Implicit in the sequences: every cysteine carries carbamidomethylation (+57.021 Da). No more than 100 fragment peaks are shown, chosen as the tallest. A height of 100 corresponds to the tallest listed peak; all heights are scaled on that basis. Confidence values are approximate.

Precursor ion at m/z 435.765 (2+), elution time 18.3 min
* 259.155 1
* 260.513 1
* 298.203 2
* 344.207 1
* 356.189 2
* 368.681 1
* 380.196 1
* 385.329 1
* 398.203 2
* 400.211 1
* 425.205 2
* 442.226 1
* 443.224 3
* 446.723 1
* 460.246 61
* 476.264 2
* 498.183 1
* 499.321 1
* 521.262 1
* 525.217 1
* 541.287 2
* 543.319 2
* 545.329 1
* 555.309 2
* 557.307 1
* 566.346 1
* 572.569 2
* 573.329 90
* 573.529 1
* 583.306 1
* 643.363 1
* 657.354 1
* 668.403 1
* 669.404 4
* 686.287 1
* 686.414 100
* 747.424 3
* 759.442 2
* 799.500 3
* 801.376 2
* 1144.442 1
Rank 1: AIIISPTR (highly likely)
PTMs: none | Chemical formula: C39H71N11O11 | Theoretical neutral mass: 869.5335 Da | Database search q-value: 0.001 | Observed mass: 869.515 Da | Order not fixed by the main ion series: S5-R8
Peaks accounted for:
356.189: y3-NH3
443.224: y4-NH3
460.246: y4
573.329: y5
668.403: y6-H2O
669.404: y6-NH3
686.414: y6
799.500: y7

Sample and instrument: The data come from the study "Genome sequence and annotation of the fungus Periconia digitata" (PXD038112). This sample is of Periconia digitata origin. Experimental condition: strain: Y3 (CNCM I-4278); material: mycelium. The protein sample was treated with trypsin for digestion. Recorded on timsTOF Pro.